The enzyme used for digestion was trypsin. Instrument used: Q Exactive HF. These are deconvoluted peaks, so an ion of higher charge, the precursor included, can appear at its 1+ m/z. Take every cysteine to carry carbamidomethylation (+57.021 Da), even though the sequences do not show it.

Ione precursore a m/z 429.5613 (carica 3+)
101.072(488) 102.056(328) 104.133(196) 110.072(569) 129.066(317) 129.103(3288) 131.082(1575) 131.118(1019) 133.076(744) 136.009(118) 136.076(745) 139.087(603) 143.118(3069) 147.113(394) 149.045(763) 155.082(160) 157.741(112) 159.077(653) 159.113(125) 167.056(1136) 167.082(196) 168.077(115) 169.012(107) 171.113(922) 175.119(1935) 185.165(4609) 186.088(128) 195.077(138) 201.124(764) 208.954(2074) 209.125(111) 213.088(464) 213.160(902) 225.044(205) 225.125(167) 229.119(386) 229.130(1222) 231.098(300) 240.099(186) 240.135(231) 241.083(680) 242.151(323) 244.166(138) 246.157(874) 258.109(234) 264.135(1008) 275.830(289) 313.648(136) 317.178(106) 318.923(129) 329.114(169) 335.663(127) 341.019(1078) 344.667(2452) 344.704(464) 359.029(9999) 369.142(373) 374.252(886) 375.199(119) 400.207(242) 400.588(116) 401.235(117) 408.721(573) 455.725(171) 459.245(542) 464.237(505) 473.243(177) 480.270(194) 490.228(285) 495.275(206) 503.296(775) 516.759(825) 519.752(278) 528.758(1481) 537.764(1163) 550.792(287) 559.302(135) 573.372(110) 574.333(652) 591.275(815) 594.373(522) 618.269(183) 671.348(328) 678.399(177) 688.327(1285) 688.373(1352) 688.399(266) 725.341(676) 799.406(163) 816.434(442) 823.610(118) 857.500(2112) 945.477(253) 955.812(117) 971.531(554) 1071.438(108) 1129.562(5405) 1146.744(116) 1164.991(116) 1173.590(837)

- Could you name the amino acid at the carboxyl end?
  Arginine [R].

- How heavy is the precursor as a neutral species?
  Neutral mass: 1285.662 Da; formula: (m/z − 1.00728) × 3.

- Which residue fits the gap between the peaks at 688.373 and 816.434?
  A gap of 128.061 fits glutamine (Q), residue mass 128.059.

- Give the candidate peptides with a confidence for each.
  LVEEQNAEKAR
Chance of being right: 99%

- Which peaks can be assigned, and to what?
  - 185.165: a2
- 175.119: y1
- 528.758: y9-H2O^2+
- 688.373: y6
- 229.130: y2-NH3
- 537.764: y9^2+
- 213.160: b2
- 374.252: y3
- 246.157: y2
- 1173.590: y10
- 503.296: y4
- 574.333: y5
- 408.721: y7^2+
- 464.237: y8-H2O^2+
- 101.072: imm Q
- 816.434: y7
- 102.056: imm E
- 671.348: y6-NH3
- 945.477: y8
- 400.207: y7-NH3^2+
- 473.243: y8^2+
- 799.406: y7-NH3